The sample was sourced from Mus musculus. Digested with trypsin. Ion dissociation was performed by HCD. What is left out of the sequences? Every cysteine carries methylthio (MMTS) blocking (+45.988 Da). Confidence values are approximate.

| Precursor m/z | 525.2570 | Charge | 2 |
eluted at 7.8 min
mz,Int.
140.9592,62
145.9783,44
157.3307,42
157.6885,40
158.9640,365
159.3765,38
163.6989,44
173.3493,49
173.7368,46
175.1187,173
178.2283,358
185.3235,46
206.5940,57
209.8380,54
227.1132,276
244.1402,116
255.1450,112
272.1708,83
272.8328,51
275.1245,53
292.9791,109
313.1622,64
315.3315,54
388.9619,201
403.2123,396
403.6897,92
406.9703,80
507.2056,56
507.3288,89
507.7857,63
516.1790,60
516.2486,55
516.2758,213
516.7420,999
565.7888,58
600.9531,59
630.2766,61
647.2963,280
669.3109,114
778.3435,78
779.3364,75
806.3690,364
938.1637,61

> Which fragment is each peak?
175.12 is y1 | 227.11 is b2-NH3 | 244.14 is b2 | 255.15 is y2-NH3 | 272.17 is y2 | 275.12 is int(HH) | 403.21 is y3 | 403.69 is y6^2 | 516.25 is prec-H2O^2 | 516.74 is prec-NH3^2 | 630.28 is b5-NH3 | 647.30 is b5 | 669.31 is y5 | 778.34 is b6 | 806.37 is y6

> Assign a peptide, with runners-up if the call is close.
#1 SRHHEMPR (confidence 98%)

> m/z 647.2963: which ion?
m/z 647.2963 is identified as b5, representing the first 5 residues (SRHHE), charge 1+.

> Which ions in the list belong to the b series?
b2, b5 and b6.